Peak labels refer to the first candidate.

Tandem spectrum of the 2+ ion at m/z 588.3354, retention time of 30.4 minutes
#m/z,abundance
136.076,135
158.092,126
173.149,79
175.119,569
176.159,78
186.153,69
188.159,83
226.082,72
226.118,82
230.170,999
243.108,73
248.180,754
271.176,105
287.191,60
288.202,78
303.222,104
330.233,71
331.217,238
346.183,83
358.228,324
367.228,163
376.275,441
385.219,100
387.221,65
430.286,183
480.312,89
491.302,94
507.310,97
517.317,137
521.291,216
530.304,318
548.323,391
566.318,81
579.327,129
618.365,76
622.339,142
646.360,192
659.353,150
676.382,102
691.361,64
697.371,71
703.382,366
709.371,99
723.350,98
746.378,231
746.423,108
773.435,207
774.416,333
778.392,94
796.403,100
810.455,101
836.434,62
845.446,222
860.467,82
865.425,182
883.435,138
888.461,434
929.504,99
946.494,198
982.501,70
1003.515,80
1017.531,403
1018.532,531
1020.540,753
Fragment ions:
- 175.119: y1
- 288.202: y2
- 530.304: y5
- 746.378: y7
- 845.446: y8
- 331.217: b1
- 430.286: b2
- 517.317: b3
- 646.360: b4
- 703.382: b5
- 774.416: b6
- 888.461: b7
- 158.092: y1-NH3
- 271.176: y2-NH3
- 385.219: y3-NH3
- 303.222: a1
- 618.365: a4
- 746.423: a6
- 860.467: a7
- 579.327: parent-H2O++
- 243.108: GAN internal
- 230.170: whole tag
Candidate: [TMT6plex]-TVSEGANLR
P(correct): 0.99
Mods: a TMT 6/10/11-plex tag on the N-terminus; Chemical formula: C46[13C]4H87N14[15N]O17; Calculated monoisotopic mass: 1174.6509 Da; Precursor error: +4.6 ppm; Share of listed intensity explained: 42%; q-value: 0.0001; Protein's organism: Drosophila melanogaster

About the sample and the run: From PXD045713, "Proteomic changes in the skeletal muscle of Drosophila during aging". Sample from Drosophila melanogaster. Sample conditions: run type: fraction series; strain: w1118; material: thorax (skeletal muscle), male; mixed conditions: age 1 week and 8 weeks; fraction: 6. Proteolytic enzyme: trypsin. The instrument was Orbitrap Fusion, and the fragmentation method was HCD.